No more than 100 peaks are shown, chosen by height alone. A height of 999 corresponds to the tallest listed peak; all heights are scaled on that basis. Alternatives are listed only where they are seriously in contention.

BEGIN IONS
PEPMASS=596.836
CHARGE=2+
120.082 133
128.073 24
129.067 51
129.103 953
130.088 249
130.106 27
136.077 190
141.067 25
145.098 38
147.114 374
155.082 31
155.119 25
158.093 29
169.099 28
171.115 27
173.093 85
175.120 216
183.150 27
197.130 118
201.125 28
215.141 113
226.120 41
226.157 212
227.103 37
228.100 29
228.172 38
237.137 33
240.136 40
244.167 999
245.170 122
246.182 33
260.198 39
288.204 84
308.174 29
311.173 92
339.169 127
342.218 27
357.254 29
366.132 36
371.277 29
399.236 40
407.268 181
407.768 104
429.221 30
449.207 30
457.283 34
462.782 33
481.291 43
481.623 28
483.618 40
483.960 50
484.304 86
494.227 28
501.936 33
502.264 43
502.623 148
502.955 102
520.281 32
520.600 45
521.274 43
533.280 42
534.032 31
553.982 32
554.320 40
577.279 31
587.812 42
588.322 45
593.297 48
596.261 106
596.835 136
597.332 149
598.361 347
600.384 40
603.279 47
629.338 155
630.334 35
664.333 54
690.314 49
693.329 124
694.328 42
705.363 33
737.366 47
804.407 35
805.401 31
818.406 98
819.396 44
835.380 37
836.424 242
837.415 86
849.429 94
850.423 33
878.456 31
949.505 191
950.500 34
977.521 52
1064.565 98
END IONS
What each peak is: 147.114 (y1 +K), 244.167 (y2 +P), 357.254 (y3 +I), 1064.565 (y10), 494.227 (b4), 593.297 (b5 +V), 664.333 (b6 +A), 836.424 (b8 +TA), 949.505 (b9 +I), 129.103 (y1-H2O), 130.088 (y1-NH3), 226.157 (y2-H2O), 818.406 (b8-H2O), 819.396 (b8-NH3), 588.322 (precursor-NH3++), 596.835 (precursor++), 366.132 (internal SDY), 449.207 (internal DYVA), 136.077 (imm. Y), 130.106 (y1-H2O isotope), 245.170 (y2 isotope), 597.332 (precursor++ isotope), 950.500 (b9 isotope)
Putative peptide: KSDYVATAIPK
ID confidence: secure, 99%
PTMs: none
Calculated mass: 1191.6499 Da
Matched intensity: 50%
Backbone bonds with an ion: 7 of 10
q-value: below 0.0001
Measured neutral mass: 1191.657 Da
Order taken from the database: S2-Y4, T7-A8

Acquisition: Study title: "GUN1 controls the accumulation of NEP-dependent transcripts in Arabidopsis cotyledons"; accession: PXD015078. This sample is of Arabidopsis thaliana origin. Sample conditions: strain: Col-0; genotype: wild type; material: seedlings (cotyledons); treatment: lincomycin; time: 6 days after sowing; extract: soluble protein fraction. The proteins had been digested by trypsin. Acquired on Q Exactive.